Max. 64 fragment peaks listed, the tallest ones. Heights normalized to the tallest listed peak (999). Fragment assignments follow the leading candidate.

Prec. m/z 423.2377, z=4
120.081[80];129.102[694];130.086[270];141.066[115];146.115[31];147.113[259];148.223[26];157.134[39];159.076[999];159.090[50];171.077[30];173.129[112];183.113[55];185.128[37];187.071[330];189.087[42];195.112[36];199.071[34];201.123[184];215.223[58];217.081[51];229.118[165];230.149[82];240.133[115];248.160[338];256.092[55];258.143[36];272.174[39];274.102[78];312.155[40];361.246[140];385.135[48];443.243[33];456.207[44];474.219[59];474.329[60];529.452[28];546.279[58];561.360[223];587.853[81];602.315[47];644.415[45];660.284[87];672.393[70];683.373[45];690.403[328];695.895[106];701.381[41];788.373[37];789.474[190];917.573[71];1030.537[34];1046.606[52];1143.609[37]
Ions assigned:
m/z 147.113: y1
m/z 248.160: y2
m/z 361.246: y3
m/z 474.329: y4
m/z 561.360: y5
m/z 690.403: y6
m/z 789.474: y7
m/z 917.573: y8
m/z 1046.606: y9
m/z 587.853: y10^2
m/z 695.895: y12^2
m/z 229.118: b2
m/z 129.102: y1-H2O
m/z 130.086: y1-NH3
m/z 230.149: y2-H2O
m/z 272.174: y5-H2O^2
m/z 672.393: y6-H2O
m/z 201.123: a2
m/z 141.066: int AS-H2O
m/z 159.076: int AS
m/z 187.071: int DA
m/z 189.087: int SE-CO
m/z 199.071: int SE-H2O
m/z 217.081: int SE
m/z 240.133: int EK-H2O
m/z 256.092: int DAS-H2O
m/z 258.143: int EK
m/z 274.102: int DAS
m/z 474.219: int SEKE
Top hit: IDASEKEKVESLLTK - confident
Chemical formula: C73H128N18O27; Calculated monoisotopic mass: 1688.9196 Da; Precursor mass error: +1.2 ppm; Explained intensity: 82%; Backbone bonds with an ion: 12 of 14; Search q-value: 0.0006; Order taken from the database: I1-D2, S4-E5

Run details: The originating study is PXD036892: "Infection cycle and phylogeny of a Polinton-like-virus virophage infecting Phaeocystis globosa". Sample conditions: method: Q Exactive HF. Protease used: trypsin. Dissociation method: HCD.